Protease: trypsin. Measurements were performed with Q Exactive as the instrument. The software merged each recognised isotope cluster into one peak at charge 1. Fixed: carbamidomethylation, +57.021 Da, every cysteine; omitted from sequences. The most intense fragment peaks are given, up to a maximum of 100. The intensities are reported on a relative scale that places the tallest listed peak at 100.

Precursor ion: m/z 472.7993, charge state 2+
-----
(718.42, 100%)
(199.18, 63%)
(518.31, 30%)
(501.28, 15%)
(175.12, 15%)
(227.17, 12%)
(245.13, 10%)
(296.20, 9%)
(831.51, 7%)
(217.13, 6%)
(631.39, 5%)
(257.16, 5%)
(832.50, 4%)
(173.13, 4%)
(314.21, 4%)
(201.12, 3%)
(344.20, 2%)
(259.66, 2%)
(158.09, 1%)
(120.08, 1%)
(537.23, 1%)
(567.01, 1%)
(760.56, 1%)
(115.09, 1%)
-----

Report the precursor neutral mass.
Neutral mass: 943.584 Da; formula: (m/z − 1.00728) × 2.

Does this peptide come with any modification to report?
No, none.

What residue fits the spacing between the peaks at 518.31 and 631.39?
The residue matching the gap of 113.08 is leucine or isoleucine (L/I), residue mass 113.08.

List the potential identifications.
IISLPFVR
Assignment confidence: very strong

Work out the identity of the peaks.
[(120.08, "imm. F"), (158.09, "y1-NH3"), (173.13, "internal IS-CO"), (175.12, "y1"), (199.18, "a2"), (201.12, "internal IS"), (217.13, "internal PF-CO"), (227.17, "b2"), (245.13, "internal PF"), (257.16, "y2-NH3"), (259.66, "y4 2+"), (296.20, "b3-H2O"), (314.21, "b3"), (344.20, "internal PFV"), (501.28, "y4-NH3"), (518.31, "y4"), (631.39, "y5"), (718.42, "y6"), (831.51, "y7")]

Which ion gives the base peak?
At m/z 718.42 the ion is y6, which denotes the last 6 residues (SLPFVR), charge 1+.

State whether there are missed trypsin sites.
Missed sites: 0.

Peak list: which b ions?
b2 and b3.